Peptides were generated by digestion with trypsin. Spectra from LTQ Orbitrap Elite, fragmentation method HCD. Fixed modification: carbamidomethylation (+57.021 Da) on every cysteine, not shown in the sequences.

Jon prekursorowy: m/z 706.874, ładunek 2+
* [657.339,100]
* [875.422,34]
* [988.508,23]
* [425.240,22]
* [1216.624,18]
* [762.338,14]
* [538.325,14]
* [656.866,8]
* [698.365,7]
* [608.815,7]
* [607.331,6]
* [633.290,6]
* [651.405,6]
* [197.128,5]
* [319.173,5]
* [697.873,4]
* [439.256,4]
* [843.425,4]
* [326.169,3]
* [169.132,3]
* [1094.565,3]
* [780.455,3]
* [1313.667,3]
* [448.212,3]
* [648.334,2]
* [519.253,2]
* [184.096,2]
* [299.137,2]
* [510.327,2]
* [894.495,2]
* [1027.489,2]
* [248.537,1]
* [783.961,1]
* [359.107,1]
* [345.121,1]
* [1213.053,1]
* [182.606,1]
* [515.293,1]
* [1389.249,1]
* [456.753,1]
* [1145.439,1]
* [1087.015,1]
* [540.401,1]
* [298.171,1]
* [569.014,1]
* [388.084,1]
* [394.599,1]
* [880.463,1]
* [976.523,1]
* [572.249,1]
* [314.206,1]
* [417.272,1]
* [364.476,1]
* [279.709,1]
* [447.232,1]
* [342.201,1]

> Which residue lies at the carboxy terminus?
The residue is arginine (R).

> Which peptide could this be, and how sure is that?
- VPK[Succinyl]IIENAEGSR - 0.99

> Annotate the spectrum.
169.13 (a2+), 197.13 (b2+), 314.21 (int(K[Succinyl]I-CO)), 319.17 (y3+), 326.17 (int(PK[Succinyl])), 342.20 (int(K[Succinyl]I)), 425.24 (b3+), 439.26 (int(PK[Succinyl]I)), 448.21 (y4+), 510.33 (a4+), 519.25 (y5+), 538.33 (b4+), 608.82 (y10++), 633.29 (y6+), 648.33 (y11-H2O++), 651.41 (b5+), 657.34 (y11++), 697.87 (p-H2O++), 698.37 (p-NH3++), 762.34 (y7+), 780.46 (b6+), 875.42 (y8+), 894.50 (b7+), 988.51 (y9+), 1094.57 (b9+), 1216.62 (y10+), 1313.67 (y11+)

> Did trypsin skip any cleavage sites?
The peptide contains none.